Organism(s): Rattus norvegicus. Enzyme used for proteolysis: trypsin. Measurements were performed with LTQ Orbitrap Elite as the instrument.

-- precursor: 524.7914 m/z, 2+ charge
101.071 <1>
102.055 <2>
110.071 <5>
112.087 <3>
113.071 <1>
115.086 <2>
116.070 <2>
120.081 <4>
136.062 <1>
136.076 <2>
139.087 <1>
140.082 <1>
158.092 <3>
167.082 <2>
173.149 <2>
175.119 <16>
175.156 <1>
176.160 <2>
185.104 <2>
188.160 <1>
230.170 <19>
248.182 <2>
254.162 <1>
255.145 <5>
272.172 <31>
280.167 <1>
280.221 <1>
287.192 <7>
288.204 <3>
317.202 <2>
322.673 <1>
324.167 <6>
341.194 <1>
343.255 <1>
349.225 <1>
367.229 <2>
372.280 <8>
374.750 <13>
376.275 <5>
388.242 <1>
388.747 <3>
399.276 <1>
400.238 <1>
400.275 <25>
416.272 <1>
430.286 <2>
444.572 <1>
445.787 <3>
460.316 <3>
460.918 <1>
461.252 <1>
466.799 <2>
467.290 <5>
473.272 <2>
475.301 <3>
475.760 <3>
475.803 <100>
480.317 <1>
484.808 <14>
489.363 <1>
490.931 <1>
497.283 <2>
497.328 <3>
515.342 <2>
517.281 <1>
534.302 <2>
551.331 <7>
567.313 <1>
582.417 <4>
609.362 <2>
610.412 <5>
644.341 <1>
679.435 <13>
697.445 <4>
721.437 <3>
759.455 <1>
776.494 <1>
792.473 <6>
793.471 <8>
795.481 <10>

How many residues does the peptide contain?
7 amino acid residues.

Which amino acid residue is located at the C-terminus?
Arginine [R].

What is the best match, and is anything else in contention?
(+229.16)-GLPLS(+79.97)PR (prob. 0.99)

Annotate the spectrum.
475.803	parent-H3PO4++
272.172	y2
400.275	b2
230.170	intact tag
175.119	y1
679.435	b5-H3PO4
372.280	a2
551.331	y5-H3PO4
287.192	b1
610.412	b4
255.145	y2-NH3
582.417	a4
112.087	R-NH3 immonium
497.328	b3
158.092	y1-NH3
341.194	y3-H3PO4
254.162	y2-H2O
776.494	b6-H3PO4